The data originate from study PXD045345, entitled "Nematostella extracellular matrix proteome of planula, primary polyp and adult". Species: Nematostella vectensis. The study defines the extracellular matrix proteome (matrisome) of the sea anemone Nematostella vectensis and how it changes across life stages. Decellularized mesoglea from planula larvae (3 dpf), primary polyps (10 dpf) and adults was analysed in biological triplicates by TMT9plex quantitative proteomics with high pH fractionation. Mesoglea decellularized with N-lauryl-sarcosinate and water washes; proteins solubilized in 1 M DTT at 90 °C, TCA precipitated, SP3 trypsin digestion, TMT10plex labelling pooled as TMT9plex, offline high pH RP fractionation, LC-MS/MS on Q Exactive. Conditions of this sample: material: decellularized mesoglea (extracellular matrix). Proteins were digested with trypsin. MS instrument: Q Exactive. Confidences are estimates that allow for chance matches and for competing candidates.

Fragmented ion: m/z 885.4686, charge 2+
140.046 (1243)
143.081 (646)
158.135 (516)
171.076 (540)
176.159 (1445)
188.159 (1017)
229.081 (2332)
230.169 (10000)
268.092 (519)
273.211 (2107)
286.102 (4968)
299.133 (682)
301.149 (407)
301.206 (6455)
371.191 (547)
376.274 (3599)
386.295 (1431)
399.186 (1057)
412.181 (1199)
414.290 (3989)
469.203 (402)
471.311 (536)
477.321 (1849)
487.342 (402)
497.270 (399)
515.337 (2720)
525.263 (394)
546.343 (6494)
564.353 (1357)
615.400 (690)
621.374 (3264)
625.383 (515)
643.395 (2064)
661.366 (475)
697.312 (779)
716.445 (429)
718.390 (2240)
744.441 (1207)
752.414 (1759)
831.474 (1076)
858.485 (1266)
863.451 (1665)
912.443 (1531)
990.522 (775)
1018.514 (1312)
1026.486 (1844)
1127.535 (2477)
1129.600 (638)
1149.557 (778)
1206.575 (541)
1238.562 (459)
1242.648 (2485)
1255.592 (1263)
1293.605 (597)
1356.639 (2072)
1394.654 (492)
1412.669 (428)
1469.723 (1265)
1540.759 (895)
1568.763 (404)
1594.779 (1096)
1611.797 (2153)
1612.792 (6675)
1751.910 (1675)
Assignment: [TMT6plex]-ALTQTNC[Carbamidomethyl]MGSTK[TMT6plex] (0.99)
Molecular formula: C67[13C]8H130N18[15N]2O24S2
Monoisotopic mass: 1768.9217 Da
Matched intensity: 62%
Backbone bonds with an ion: 11 of 11
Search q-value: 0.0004
Source protein: MACPF domain-containing protein (NEMVEDRAFT_v1g204809, A7S0A0)
Position in protein: 829-840
Protein's organism: Nematostella vectensis
Observed mass: 1768.923 Da
Order not fixed by the main ion series: none
Peak identities: {"376.274": "y1 +K[TMT6plex]", "477.321": "y2 +T", "564.353": "y3 +S", "621.374": "y4 +G", "752.414": "y5 +M", "912.443": "y6 +C[Carbamidomethyl]", "1026.486": "y7 +N", "1127.535": "y8 +T", "1255.592": "y9 +Q", "1356.639": "y10 +T", "1469.723": "y11 +L", "301.206": "b1 +[TMT6plex]-A", "414.290": "b2 +L", "515.337": "b3 +T", "643.395": "b4 +Q", "744.441": "b5 +T", "858.485": "b6 +N", "1018.514": "b7 +C[Carbamidomethyl]", "1149.557": "b8 +M", "1206.575": "b9 +G", "1293.605": "b10 +S", "1394.654": "b11 +T", "546.343": "y3-H2O", "1238.562": "y9-NH3", "625.383": "b4-H2O", "273.211": "a1", "386.295": "a2", "487.342": "a3", "615.400": "a4", "716.445": "a5", "990.522": "a7", "230.169": "cleaved tag"}